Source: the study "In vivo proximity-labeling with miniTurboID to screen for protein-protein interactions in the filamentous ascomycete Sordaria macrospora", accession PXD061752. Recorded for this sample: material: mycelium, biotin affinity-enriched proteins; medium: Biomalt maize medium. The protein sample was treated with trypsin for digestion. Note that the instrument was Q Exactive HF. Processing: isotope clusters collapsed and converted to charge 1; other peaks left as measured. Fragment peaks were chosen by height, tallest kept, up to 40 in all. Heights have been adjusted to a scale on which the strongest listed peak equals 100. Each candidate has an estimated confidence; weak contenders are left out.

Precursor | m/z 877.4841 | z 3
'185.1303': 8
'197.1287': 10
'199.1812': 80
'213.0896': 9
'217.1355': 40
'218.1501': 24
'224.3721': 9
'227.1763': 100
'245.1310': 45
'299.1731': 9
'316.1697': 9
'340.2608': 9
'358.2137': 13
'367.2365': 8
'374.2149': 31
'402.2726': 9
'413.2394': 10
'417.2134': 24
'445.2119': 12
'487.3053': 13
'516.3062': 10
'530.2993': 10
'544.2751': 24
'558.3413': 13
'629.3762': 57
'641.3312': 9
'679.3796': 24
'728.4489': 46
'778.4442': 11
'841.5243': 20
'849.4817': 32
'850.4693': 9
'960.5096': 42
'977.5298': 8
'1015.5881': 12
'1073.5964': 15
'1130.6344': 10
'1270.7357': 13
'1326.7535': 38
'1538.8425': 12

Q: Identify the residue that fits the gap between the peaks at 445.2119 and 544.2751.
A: Measured gap 99.0632 versus residue mass 99.0684: a match to valine (V).

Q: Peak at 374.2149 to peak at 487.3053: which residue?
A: Gap of 113.0904 observed, consistent with residue mass 113.0841 for leucine or isoleucine (L/I).

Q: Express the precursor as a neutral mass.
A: (m/z − 1.00728) × 3 = 2629.430 Da.

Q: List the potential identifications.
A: LMAEVPYGVLLSGGLDSSLVAAIAQR
Probability: 0.90

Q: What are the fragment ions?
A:
* 374.2149 = y3
* 487.3053 = y4
* 558.3413 = y5
* 629.3762 = y6
* 728.4489 = y7
* 841.5243 = y8
* 1015.5881 = y10
* 1130.6344 = y11
* 679.3796 = y14(2+)
* 245.1310 = b2
* 316.1697 = b3
* 445.2119 = b4
* 544.2751 = b5
* 641.3312 = b6
* 217.1355 = a2
* 185.1303 = internal AI
* 197.1287 = internal VP
* 199.1812 = internal LL-CO
* 227.1763 = internal LL
* 417.2134 = internal VPYG
* 530.2993 = internal PYGVL

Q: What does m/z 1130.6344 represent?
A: The peak at m/z 1130.6344 is the ion y11, which here means the last 11 residues (DSSLVAAIAQR), charge 1+.

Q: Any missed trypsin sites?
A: Missed cleavages: none.